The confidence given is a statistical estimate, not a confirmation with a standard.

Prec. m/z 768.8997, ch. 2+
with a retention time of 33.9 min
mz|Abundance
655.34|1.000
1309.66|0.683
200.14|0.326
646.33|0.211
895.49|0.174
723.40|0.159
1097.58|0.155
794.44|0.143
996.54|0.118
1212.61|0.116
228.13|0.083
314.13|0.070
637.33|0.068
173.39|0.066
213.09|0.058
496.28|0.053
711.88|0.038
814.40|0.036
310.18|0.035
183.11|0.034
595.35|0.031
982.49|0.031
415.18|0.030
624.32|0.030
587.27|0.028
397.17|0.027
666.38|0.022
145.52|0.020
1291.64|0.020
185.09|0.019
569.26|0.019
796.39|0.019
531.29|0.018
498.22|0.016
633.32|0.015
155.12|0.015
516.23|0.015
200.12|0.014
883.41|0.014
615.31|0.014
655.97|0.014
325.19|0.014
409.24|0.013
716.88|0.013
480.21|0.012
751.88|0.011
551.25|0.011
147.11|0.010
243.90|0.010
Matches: not identified
Neutral mass: 1535.785 Da

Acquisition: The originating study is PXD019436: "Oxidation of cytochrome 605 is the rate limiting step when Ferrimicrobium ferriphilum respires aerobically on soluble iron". Sample origin: Ferrimicrobium acidiphilum DSM 19497. Conditions of this sample: run type: fraction series; strain: DSM 19497; material: cells; fraction: basic reverse phase fraction 07. The sample was digested using trypsin. Instrument and fragmentation method: Orbitrap Fusion, HCD.